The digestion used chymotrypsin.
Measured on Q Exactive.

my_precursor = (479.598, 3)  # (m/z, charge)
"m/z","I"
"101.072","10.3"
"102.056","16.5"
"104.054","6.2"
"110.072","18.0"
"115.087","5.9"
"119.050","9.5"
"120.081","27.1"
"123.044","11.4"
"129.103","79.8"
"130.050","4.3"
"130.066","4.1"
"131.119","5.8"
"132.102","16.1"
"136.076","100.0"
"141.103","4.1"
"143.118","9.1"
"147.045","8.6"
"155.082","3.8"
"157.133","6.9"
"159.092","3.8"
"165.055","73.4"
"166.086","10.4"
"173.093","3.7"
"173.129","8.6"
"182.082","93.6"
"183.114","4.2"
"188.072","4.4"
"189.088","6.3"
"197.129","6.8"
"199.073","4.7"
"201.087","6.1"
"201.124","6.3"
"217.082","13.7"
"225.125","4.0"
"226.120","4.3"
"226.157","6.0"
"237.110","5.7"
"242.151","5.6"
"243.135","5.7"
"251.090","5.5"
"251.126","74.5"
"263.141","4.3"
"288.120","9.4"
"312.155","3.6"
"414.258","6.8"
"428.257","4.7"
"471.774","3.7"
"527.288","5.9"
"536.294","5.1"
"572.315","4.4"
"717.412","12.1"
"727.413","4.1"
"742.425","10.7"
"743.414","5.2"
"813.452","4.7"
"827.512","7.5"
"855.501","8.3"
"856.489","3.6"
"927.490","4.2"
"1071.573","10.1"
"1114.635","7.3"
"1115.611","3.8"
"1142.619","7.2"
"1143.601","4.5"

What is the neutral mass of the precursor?
1435.772 Da, obtained as 3 × (m/z − 1.00728).

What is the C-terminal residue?
Y (tyrosine).

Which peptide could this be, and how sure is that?
  SKERIQISEALY, 0.98

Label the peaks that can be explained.
101.072 = immonium Q; 102.056 = immonium E; 136.076 = immonium Y; 173.093 = b3^2+; 182.082 = y1; 288.120 = internal SEA; 428.257 = b7^2+; 471.774 = b8^2+; 527.288 = b9-18^2+; 536.294 = b9^2+; 742.425 = b6; 827.512 = a7; 855.501 = b7; 1071.573 = b9; 1142.619 = b10

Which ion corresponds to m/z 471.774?
At m/z 471.774: b8^2+, corresponding to the first 8 residues (SKERIQIS), charge 2+.

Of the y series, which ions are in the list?
y1.

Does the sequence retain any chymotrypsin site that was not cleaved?
1: after L11.

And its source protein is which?
Pyruvate:ferredoxin oxidoreductase, beta subunit (porB, A0A0K2G8G1), residues 2 to 13.